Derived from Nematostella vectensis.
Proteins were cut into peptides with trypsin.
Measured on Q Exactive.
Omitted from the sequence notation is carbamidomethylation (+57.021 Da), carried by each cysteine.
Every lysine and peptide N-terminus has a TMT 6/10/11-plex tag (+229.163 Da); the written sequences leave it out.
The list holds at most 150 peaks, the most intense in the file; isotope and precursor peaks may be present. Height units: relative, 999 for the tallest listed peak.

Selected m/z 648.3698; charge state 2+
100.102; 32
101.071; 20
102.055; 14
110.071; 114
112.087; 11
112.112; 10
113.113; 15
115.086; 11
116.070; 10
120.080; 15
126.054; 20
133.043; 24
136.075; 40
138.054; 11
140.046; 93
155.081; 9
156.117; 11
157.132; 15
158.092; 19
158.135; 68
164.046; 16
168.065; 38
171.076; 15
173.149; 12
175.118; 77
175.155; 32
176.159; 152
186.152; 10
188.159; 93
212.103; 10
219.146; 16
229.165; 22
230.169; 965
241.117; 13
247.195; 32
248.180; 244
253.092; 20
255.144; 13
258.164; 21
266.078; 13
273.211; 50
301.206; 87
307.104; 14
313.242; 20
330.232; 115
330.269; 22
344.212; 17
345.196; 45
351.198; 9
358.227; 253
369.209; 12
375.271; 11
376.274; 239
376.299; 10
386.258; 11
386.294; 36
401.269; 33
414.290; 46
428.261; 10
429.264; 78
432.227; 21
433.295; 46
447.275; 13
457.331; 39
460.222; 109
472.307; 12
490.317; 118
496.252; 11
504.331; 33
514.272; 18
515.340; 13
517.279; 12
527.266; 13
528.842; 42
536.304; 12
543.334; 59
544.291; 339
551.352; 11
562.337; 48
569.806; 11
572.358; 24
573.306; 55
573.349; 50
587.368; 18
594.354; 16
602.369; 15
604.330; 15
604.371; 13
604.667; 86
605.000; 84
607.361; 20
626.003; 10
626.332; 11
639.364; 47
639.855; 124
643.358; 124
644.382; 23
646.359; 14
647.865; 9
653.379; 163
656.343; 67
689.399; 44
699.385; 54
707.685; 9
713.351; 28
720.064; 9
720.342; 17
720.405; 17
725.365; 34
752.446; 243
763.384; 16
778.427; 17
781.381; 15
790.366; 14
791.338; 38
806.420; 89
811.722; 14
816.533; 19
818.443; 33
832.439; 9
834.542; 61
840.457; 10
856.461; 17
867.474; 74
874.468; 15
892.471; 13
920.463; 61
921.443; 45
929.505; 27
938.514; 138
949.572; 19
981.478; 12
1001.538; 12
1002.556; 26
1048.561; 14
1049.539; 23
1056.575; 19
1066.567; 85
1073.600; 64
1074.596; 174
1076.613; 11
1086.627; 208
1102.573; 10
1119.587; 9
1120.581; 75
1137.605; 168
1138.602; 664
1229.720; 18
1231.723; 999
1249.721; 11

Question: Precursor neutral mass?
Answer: (m/z − 1.00728) × 2 = 1294.725 Da.

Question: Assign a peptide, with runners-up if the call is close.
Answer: QADVYNK
Confidence in the match: 99%

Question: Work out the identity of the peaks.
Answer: 101.071: imm(Q), 136.075: imm(Y), 230.169: intact tag, 330.232: a1, 358.227: b1, 376.274: y1, 401.269: a2, 429.264: b2, 472.307: y2-H2O, 490.317: y2, 527.266: b3-NH3, 544.291: b3, 626.332: b4-NH3, 639.364: precursor-H2O++, 639.855: precursor-NH3++, 643.358: b4, 653.379: y3, 752.446: y4, 778.427: a5, 806.420: b5, 867.474: y5, 892.471: a6, 920.463: b6, 938.514: y6

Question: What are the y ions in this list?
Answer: y1, y2, y3, y4, y5 and y6.

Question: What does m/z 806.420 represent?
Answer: That peak, m/z 806.420, is b5: the first 5 residues (QADVY), charge 1+.